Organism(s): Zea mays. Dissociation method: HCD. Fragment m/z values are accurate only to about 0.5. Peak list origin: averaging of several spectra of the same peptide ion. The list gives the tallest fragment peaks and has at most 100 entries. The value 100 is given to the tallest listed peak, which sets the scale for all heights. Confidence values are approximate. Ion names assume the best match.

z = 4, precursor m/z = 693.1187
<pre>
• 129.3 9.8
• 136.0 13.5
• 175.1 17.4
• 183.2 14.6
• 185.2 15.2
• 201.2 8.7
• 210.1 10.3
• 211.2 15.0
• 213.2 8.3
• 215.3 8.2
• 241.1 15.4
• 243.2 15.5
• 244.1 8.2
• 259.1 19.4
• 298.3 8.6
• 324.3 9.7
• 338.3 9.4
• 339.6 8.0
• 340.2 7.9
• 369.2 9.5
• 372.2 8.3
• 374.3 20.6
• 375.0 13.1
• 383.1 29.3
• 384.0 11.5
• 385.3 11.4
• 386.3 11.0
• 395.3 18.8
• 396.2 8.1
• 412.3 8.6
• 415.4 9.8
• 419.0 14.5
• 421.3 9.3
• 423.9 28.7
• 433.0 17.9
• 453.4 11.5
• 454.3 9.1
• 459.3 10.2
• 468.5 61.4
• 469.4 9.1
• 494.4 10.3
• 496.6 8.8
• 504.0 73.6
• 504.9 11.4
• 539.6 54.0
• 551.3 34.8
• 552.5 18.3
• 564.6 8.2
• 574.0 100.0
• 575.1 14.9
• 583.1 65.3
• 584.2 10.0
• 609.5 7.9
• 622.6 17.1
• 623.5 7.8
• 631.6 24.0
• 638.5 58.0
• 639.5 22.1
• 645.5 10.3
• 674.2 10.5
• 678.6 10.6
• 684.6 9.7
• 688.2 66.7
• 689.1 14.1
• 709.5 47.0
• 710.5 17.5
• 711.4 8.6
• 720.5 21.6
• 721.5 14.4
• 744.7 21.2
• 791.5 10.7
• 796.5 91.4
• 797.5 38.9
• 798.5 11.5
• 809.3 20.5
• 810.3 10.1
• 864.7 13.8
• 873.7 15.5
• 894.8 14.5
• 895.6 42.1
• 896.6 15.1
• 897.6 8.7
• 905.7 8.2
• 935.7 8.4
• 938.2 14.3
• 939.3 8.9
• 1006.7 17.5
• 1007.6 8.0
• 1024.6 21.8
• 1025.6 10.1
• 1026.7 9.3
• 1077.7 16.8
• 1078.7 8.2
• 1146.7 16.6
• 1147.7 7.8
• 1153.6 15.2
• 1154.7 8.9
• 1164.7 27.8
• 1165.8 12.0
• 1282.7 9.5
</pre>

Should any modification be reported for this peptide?
No modification to report.

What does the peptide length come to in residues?
Length: 27 residues.

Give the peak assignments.
* 175.1 = y1 +R
* 338.3 = y2 +Y
* 395.3 = y3 +G
* 494.4 = y4 +V
* 551.3 = y5 +G
* 638.5 = y6 +S
* 709.5 = y7 +A
* 796.5 = y8 +S
* 895.6 = y9 +V
* 1024.6 = y10 +E
* 1153.6 = y11 +E
* 1282.7 = y12 +E
* 185.2 = b3++ +RVI
* 433.0 = b8++
* 935.7 = b9 +A
* 468.5 = b9++
* 1006.7 = b10 +A
* 504.0 = b10++
* 1077.7 = b11 +A
* 539.6 = b11++
* 1164.7 = b12 +S
* 631.6 = b13++ +P
* 688.2 = b14++ +L
* 744.7 = b15++ +L
* 809.3 = b16++ +E
* 938.2 = b18++ +EE
* 1146.7 = b12-H2O
* 622.6 = b13-H2O++
* 583.1 = b12++ or b17+++
* 864.7 = b8 or b17-H2O++
* 873.7 = b17++ or y17-H2O++
* 136.0 = imm. Y
* 639.5 = y6 isotope
* 710.5 = y7 isotope
* 797.5 = y8 isotope
* 896.6 = y9 isotope
* 1025.6 = y10 isotope
* 1078.7 = b11 isotope
* 1154.7 = y11 isotope
* 1165.8 = b12 isotope

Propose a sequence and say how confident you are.
RVIHTASVAAASPLLEEEVSASGVGYR (0.99)

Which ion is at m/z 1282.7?
At m/z 1282.7 the ion is y12, which denotes the last 12 residues (EEEVSASGVGYR), charge 1+.